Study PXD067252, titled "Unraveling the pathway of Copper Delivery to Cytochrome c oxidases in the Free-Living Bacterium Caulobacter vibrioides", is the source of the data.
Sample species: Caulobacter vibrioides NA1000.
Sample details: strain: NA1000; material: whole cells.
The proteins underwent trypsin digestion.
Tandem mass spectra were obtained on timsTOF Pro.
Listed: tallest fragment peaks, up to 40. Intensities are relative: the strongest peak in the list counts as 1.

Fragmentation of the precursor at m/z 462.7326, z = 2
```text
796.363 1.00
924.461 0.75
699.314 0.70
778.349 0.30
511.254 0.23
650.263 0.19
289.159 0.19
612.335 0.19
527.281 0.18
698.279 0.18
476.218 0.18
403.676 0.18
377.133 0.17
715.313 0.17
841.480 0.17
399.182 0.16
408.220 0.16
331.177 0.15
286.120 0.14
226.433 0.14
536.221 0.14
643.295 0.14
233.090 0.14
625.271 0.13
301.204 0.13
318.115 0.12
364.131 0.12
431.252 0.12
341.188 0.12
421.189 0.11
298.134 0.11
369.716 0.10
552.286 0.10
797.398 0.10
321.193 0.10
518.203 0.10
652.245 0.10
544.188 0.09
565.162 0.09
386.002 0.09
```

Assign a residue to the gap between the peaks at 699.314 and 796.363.
It works out to 97.049, which fits proline (P) (residue mass 97.053).

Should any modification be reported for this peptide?
No, none to report.

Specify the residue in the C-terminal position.
K (lysine).

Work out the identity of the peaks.
286.12 is internal-PGM, 511.25 is y4, 536.22 is internal-PGMYS, 625.27 is y5-NH3, 650.26 is internal-PGMYSN, 699.31 is y6, 778.35 is b7, 796.36 is y7, 924.46 is prec

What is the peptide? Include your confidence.
KPGMYSNK
How sure: 98%

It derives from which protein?
cytochrome-c oxidase (ccoN, A0A0H3C9F7), residues 442 to 449.

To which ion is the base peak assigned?
Identity of m/z 796.363: y7 - the last 7 residues (PGMYSNK), charge 1+.